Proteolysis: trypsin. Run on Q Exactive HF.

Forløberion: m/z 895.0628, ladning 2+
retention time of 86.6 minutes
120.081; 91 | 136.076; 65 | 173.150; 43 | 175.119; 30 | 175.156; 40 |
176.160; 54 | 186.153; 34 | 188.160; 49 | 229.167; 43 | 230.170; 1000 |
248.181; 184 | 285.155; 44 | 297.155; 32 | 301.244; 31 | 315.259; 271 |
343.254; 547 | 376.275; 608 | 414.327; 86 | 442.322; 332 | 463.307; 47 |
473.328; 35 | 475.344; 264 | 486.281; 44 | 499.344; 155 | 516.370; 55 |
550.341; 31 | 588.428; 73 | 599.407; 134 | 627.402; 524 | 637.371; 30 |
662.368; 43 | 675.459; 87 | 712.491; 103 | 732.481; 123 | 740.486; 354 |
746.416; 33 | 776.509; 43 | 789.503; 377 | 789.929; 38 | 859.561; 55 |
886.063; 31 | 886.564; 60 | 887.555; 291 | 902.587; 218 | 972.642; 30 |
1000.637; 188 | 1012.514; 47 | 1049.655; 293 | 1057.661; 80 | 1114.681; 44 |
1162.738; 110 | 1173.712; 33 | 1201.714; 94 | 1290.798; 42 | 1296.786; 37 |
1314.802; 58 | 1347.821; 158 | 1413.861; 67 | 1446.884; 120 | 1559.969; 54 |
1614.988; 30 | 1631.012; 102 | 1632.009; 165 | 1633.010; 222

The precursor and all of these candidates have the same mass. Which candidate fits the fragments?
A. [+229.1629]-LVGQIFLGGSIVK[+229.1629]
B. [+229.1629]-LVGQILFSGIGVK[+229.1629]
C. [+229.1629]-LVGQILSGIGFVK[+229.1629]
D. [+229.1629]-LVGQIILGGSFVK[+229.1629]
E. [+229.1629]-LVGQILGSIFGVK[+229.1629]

A, which is [+229.1629]-LVGQIFLGGSIVK[+229.1629]. b and y ion matches: 24 for A, 16 for B, 14 for C, 14 for D and 14 for E.

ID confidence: confident, 99%
What each peak is: F immonium (120.081); intact tag (230.170); int VGQ (285.155); a1 (315.259); b1 (343.254); y1 (376.275); a2 (414.327); b2 (442.322); y2 (475.344); b3 (499.344); y3 (588.428); a4 (599.407); b4 (627.402); y4 (675.459); a5 (712.491); y5 (732.481); b5 (740.486); y6 (789.503); a6 (859.561); precursor-H2O++ (886.063); precursor-NH3++ (886.564); b6 (887.555); y7 (902.587); a7 (972.642); b7 (1000.637); y8 (1049.655); b8 (1057.661); b9 (1114.681); y9 (1162.738); a10 (1173.712); b10 (1201.714); y10 (1290.798); b11-H2O (1296.786); b11 (1314.802); y11 (1347.821); b12 (1413.861); y12 (1446.884)